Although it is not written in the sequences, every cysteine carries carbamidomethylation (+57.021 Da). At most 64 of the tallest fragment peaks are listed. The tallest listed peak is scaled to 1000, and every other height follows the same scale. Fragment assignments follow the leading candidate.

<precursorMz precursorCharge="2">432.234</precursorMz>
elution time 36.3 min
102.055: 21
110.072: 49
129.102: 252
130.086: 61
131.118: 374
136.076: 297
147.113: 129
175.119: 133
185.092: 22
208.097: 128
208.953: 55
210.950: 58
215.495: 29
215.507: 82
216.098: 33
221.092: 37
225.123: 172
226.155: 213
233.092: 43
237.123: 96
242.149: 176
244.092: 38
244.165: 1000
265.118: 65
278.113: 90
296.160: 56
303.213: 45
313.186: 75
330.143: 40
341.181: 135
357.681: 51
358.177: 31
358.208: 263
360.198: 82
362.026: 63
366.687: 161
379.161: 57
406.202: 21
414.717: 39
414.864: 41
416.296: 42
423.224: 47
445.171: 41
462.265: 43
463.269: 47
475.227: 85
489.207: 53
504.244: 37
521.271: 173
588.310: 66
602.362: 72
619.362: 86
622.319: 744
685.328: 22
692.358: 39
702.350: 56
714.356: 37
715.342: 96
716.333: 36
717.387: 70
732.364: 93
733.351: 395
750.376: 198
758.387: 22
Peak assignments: 129.102 y1-H2O | 130.086 y1-NH3 | 136.076 imm(Y) | 147.113 y1 | 225.123 b2-NH3 | 226.155 y2-H2O | 237.123 TY-CO internal | 242.149 b2 | 244.165 y2 | 265.118 TY internal | 278.113 YN internal | 341.181 y3-NH3 | 358.208 y3 | 366.687 y6-H2O^2 | 379.161 TYN internal | 504.244 y4-NH3 | 521.271 y4 | 622.319 y5 | 732.364 y6-H2O | 733.351 y6-NH3 | 750.376 y6
Rank 1: LQTYNPK
Match probability: 0.99
Chemical formula: C39H62N10O12 | Calculated monoisotopic mass: 862.4549 Da | Share of listed intensity explained: 65% | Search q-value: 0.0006 | From protein: ATPase EC ATP-dependent Zn protease (NAMH_0872, B9L9G7) | Residues: 338-344

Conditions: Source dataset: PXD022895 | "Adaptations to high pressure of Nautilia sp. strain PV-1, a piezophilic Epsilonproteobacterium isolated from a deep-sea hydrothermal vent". The biological source of the sample is Nautilia sp. PV-1. The study examines how hydrostatic pressure affects protein expression in a piezophilic, thermophilic, chemolithoautotrophic deep-sea vent bacterium. Cells were grown in a high-pressure continuous culture at high pressure (20 MPa) and low pressure, and in low-pressure batch culture, and compared by label-free spectral-counting proteomics with two biological and two technical replicates. Recorded for this sample: strain: PV-1; material: cells; genome: NZ_CP026530. The protease here was trypsin. Data acquired on Q Exactive HF.